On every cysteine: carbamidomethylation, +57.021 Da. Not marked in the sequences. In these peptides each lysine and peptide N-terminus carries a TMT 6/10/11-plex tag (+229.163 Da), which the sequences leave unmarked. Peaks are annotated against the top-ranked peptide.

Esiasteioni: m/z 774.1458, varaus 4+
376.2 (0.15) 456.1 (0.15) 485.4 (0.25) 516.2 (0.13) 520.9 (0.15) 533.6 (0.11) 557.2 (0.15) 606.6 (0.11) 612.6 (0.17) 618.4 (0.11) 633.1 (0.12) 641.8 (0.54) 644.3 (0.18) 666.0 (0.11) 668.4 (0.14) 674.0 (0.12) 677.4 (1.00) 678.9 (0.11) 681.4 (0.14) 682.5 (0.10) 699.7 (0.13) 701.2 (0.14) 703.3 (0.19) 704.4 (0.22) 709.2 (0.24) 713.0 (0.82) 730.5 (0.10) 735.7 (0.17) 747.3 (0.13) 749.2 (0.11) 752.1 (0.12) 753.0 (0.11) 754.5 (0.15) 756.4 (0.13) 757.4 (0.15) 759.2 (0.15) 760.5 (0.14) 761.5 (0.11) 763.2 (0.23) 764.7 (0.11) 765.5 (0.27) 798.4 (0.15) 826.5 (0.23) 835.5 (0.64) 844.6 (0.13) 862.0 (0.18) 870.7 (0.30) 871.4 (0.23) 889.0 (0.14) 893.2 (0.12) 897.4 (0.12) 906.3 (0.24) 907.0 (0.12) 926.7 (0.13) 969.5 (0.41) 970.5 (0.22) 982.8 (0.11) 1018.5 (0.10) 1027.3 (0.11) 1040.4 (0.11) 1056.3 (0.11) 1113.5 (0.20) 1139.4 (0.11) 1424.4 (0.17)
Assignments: [(485.4, "y9^2"), (516.2, "y4"), (641.8, "b10^2"), (644.3, "y6"), (677.4, "b11^2"), (713.0, "b12^2"), (757.4, "y7"), (798.4, "b6"), (835.5, "y16^2"), (871.4, "y17^2"), (906.3, "y18^2"), (969.5, "y9"), (1027.3, "y20^2"), (1113.5, "y11")]
Top hit: ALQAGQLENQAAPDDTQGSPDLGAVELR 90%
Modified residues: only the fixed ones | Elemental formula: C127[13C]4H214N37[15N]O48 | Intensity explained: 41% | Bond coverage: 10 of 27 | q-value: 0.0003 | Protein's organism: Homo sapiens | Neutral mass: 3092.554 Da

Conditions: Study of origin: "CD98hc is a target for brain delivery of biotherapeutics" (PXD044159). The sample material stems from Homo sapiens. Proteolytic enzyme: trypsin. Peptides were fragmented with CID and the spectra were recorded on Orbitrap Fusion. Fragment m/z values are accurate only to about 0.5.